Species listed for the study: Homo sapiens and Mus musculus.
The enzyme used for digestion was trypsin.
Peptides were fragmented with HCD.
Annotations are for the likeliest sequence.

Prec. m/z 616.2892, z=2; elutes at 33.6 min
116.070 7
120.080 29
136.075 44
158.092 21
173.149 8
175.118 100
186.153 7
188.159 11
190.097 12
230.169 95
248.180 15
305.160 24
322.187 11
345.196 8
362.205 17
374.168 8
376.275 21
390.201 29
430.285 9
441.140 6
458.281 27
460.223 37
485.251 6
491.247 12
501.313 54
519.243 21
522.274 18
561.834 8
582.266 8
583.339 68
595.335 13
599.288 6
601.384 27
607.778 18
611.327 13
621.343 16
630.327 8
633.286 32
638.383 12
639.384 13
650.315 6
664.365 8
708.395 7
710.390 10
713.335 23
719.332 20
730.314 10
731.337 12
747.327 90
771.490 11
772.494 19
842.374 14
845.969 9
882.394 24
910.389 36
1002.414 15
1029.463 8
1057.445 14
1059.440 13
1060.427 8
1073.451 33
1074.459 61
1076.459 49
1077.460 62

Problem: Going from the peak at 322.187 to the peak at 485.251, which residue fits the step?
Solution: A gap of 163.064 fits tyrosine (Y), residue mass 163.063.

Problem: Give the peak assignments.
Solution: 120.08 is Imm-F, 136.08 is Imm-Y, 158.09 is y1-NH3, 175.12 is y1, 230.17 is cleaved tag, 305.16 is y2-NH3, 322.19 is y2, 362.21 is a1, 390.20 is b1, 485.25 is y3, 491.25 is a2, 519.24 is b2, 582.27 is y4-NH3, 599.29 is y4, 607.78 is precursor-NH3(2+), 633.29 is b3, 713.34 is y5, 719.33 is a4, 747.33 is b4, 842.37 is y6, 882.39 is a5, 910.39 is b5, 1029.46 is a6, 1057.45 is b6

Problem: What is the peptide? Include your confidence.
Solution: [+229.1629]-C[+57.0215]ENNYFR
ID confidence: 99%

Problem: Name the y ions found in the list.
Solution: y1, y2, y3, y4, y5 and y6.